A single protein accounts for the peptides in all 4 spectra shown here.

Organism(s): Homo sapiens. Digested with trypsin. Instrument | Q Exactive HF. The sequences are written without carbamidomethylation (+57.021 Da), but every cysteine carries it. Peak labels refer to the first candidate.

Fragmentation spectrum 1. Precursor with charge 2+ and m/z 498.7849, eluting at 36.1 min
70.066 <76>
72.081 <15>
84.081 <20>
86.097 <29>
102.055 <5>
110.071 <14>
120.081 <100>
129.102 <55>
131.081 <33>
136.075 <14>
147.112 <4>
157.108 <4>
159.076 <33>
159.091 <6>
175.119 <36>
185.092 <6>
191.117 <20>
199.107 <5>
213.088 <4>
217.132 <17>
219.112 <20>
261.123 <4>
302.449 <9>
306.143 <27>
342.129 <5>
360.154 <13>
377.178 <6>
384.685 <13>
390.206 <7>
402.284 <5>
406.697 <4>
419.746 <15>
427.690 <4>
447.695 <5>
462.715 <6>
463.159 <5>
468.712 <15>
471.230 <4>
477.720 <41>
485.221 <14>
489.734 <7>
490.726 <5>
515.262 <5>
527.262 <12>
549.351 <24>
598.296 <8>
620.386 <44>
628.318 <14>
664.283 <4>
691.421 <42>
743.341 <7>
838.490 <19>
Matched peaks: 175.119: y1 | 402.284: y3 | 549.351: y4 | 620.386: y5 | 691.421: y6 | 838.490: y7 | 419.746: y7(2+) | 159.076: b2 | 306.143: b3 | 377.178: b4 | 157.108: y1-H2O | 131.081: a2 | 191.117: int. AF-CO | 219.112: int. AF | 72.081: immonium V | 84.081: immonium K-NH3 | 120.081: immonium F
Suggested sequence: SAFAAFVKR, high, 99%

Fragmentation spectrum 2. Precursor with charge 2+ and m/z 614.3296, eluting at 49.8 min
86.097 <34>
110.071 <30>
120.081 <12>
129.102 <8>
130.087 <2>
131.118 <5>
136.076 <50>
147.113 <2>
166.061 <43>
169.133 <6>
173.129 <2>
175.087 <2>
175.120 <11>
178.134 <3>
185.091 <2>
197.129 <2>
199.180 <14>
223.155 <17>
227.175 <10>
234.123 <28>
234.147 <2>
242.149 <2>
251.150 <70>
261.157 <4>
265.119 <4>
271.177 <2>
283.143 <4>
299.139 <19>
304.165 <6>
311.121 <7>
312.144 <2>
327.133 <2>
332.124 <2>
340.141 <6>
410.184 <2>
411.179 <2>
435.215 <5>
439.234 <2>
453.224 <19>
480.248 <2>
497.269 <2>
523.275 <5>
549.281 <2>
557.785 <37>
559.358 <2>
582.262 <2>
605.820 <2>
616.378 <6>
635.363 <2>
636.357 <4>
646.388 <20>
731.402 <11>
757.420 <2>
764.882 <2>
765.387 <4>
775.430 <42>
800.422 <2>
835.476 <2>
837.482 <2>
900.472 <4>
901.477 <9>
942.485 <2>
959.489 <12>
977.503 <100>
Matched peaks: 175.120: y1 | 559.358: y5 | 646.388: y6 | 775.430: y7 | 977.503: y8 | 557.785: y9(2+) | 251.150: b2 | 453.224: b3 | 582.262: b4 | 271.177: y2-NH3 | 757.420: y7-H2O | 959.489: y8-H2O | 480.248: y8-H2O(2+) | 435.215: b3-H2O | 223.155: a2 | 199.180: int. LL-CO | 227.175: int. LL | 312.144: int. HW(+15.99)-CO | 332.124: int. W(+15.99)E | 340.141: int. HW(+15.99) | 86.097: immonium L/I | 110.071: immonium H
Suggested sequence: IHW(+15.99)ESASLLR, fairly high, 90%

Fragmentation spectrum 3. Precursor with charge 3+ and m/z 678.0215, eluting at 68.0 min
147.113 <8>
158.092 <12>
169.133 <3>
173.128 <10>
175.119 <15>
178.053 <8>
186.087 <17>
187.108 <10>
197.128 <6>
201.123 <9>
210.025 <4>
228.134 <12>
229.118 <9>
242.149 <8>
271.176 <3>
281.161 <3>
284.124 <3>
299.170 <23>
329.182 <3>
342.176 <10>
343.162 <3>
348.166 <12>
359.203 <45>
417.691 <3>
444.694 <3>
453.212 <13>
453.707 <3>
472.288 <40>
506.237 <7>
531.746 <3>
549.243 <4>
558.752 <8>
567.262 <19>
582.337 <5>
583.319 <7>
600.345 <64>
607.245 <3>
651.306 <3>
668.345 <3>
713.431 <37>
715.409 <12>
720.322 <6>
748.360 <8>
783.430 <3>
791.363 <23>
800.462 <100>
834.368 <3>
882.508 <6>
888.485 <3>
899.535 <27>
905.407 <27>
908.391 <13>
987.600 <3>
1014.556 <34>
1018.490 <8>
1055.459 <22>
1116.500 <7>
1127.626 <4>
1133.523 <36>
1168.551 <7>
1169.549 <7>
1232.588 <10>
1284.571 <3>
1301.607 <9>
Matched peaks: 175.119: y1 | 359.203: y3 | 472.288: y4 | 600.345: y5 | 713.431: y6 | 800.462: y7 | 899.535: y8 | 1014.556: y9 | 284.124: b3 | 549.243: b5 | 791.363: b7 | 905.407: b8 | 453.212: b8(2+) | 1018.490: b9 | 1133.523: b10 | 567.262: b10(2+) | 1232.588: b11 | 158.092: y1-NH3 | 342.176: y3-NH3 | 228.134: y4-NH3(2+) | 582.337: y5-H2O | 583.319: y5-NH3 | 783.430: y7-NH3 | 882.508: y8-NH3 | 444.694: b8-NH3(2+) | 1116.500: b10-NH3 | 558.752: b10-NH3(2+) | 1301.607: b12-H2O | 651.306: b12-H2O(2+) | 173.128: int. SL-CO | 187.108: int. VS | 201.123: int. SL | 229.118: int. LD | 242.149: int. LQ | 329.182: int. SLQ | 343.162: int. NLD | 607.245: int. PDHQE
Suggested sequence: APDHQELNLDVSLQLPSR, high, 99%

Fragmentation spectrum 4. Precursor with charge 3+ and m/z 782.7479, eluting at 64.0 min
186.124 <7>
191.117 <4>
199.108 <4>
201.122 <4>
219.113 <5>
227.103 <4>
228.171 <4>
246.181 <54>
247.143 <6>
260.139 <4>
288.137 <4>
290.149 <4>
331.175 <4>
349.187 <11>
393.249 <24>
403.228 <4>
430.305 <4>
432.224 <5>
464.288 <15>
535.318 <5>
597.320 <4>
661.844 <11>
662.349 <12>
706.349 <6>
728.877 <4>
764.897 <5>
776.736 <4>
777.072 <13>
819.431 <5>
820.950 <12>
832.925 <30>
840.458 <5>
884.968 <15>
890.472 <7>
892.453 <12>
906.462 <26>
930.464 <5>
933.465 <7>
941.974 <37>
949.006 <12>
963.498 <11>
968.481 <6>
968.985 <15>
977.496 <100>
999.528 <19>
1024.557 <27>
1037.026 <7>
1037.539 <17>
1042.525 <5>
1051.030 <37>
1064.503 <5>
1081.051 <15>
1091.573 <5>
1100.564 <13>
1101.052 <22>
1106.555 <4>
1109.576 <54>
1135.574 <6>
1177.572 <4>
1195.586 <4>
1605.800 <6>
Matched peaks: 246.181: y2 | 393.249: y3 | 464.288: y4 | 535.318: y5 | 840.458: y8 | 1024.557: y10 | 728.877: y13(2+) | 820.950: y15(2+) | 884.968: y16(2+) | 949.006: y17(2+) | 999.528: y18(2+) | 1081.051: y19(2+) | 1109.576: y20(2+) | 186.124: b2 | 349.187: b3 | 706.349: b6 | 819.431: b7 | 890.472: b8 | 1037.539: b9 | 597.320: b10(2+) | 661.844: b11(2+) | 832.925: b15(2+) | 906.462: b16(2+) | 941.974: b17(2+) | 977.496: b18(2+) | 1051.030: b19(2+) | 1100.564: b20(2+) | 228.171: y2-H2O | 1135.574: y11-H2O | 1101.052: y20-NH3(2+) | 331.175: b3-H2O | 432.224: b4-H2O | 933.465: b17-NH3(2+) | 968.481: b18-H2O(2+) | 968.985: b18-NH3(2+) | 1042.525: b19-NH3(2+) | 1091.573: b20-H2O(2+) | 776.736: precursor-H2O(3+) | 777.072: precursor-NH3(3+) | 191.117: int. AF-CO | 199.108: int. Q(+0.98)P-CO | 219.113: int. AF | 227.103: int. Q(+0.98)P | 247.143: int. FV | 290.149: int. AFA | 662.349: b11(2+) M+1
Suggested sequence: KGYTQQLAFRQ(+0.98)PSSAFAAFVK, high, 99%

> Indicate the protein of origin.
Complement C3 (C3, P01024).